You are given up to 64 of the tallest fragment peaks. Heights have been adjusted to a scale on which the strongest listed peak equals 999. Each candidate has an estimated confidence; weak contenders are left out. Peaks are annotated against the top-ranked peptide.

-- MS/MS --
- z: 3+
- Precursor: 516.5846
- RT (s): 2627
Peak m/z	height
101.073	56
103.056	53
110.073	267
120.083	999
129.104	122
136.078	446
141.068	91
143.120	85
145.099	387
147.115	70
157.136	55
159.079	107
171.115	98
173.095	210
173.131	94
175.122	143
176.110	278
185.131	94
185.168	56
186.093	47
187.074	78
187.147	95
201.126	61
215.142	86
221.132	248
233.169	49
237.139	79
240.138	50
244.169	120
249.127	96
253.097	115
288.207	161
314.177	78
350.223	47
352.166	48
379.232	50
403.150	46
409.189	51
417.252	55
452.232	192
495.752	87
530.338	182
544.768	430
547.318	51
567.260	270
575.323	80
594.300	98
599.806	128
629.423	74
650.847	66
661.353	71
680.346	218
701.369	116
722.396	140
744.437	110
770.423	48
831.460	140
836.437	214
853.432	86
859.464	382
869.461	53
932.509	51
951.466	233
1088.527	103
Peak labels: 147.115 y1 +K | 599.806 y10++ | 187.074 b2 +GE | 159.079 a2 | 110.073 Imm-H | 120.083 Imm-F | 136.078 Imm-Y
Plausible peptides:
1. GEYPTYAHSFFTK (probable)
Formula: C74H98N16O21
Monoisotopic mass: 1546.7092 Da
Share of listed intensity explained: 23%
Bonds covered: 3 of 12
Protein match: Glycoside hydrolase family 1 protein (CNY62_04770, A0A291C192)
Residues: 271-283
Organism: Brochothrix thermosphacta
Observed mass: 1546.732 Da

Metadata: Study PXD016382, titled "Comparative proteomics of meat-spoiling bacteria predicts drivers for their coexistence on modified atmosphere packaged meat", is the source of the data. Experimental condition: material: bacterial cells; medium: meat simulation medium; time: exponential growth phase. The protease used was trypsin. Acquired on Q Exactive HF-X with HCD.